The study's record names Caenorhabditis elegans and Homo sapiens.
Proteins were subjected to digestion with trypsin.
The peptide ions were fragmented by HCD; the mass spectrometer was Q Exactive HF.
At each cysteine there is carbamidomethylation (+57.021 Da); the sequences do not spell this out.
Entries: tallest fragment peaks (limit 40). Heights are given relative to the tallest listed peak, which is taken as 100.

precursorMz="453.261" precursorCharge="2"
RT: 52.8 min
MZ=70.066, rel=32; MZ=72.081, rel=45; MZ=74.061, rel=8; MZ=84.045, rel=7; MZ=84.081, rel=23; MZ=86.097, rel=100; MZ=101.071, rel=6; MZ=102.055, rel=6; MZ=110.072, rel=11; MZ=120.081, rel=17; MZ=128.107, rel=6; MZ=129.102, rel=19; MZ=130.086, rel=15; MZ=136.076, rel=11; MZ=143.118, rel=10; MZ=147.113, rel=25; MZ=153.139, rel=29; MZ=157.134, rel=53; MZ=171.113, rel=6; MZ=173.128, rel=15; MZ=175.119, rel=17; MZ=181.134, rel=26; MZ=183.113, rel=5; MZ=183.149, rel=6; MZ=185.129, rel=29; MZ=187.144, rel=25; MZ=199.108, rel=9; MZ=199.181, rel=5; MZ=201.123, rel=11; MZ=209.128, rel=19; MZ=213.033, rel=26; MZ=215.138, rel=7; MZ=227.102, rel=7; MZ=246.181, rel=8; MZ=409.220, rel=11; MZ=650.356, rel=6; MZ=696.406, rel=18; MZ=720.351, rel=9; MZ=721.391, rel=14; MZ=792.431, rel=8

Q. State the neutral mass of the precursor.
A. Taking the proton mass 1.00728 off the m/z and then multiplying by 2 gives 904.507 Da.

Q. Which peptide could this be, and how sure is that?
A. LAASSMVVK [confident, 99%]

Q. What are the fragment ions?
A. 72.081 imm. V, 84.081 imm. K-NH3, 86.097 imm. L/I, 129.102 y1-H2O, 130.086 y1-NH3, 147.113 y1, 157.134 a2, 185.129 b2, 246.181 y2, 650.356 y6, 721.391 y7, 792.431 y8

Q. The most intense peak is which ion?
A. m/z 86.097: imm. L/I, the immonium ion of leucine or isoleucine.

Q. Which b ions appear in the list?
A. b2.

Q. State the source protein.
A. 4-hydroxyphenylpyruvate dioxygenase (hpd-1, Q22633, Caenorhabditis elegans), residues 304 to 312.